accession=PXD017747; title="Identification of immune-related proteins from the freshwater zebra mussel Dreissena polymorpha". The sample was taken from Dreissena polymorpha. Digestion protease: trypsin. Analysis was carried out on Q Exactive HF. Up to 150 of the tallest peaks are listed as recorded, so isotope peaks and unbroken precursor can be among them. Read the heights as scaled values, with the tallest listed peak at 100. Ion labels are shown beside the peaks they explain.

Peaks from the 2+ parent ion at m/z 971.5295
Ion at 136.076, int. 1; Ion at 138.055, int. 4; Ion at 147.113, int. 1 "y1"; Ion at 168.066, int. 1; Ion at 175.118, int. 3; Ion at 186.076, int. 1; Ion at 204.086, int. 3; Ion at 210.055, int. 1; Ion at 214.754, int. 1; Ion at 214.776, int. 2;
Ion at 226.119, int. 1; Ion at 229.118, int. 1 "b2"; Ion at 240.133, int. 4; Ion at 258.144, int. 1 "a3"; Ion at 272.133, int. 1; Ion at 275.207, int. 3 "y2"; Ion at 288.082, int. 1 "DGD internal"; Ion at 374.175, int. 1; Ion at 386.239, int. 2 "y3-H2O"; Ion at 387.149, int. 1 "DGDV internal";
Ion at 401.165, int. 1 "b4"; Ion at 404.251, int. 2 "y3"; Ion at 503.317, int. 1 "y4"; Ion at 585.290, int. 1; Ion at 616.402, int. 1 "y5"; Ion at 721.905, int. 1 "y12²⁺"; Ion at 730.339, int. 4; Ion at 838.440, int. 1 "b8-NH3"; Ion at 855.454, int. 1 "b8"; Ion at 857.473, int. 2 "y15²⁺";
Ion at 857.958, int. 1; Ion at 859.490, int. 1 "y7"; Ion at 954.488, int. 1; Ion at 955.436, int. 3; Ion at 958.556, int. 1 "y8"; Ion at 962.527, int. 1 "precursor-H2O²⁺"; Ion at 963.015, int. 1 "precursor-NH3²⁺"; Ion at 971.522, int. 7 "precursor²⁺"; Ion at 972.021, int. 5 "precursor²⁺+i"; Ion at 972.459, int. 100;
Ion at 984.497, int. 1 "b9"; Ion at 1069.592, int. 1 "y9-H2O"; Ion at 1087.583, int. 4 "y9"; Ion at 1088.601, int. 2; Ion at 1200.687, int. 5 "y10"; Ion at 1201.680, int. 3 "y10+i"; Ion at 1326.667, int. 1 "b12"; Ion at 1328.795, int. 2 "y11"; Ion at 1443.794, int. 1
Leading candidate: LDGDVNKLEVNELVEKK (prob. 0.99)
Modifications: none
Elemental formula: C84H144N22O30
Theoretical neutral mass: 1941.0419 Da
Mass error: +1.3 ppm
Share of listed intensity explained: 27%
Source protein: Fibrinogen C-terminal domain-containing protein (DPMN_186126, A0A9D4DLQ6)
Residues the ladder does not order: L1-D2, G3-D4, N11-E12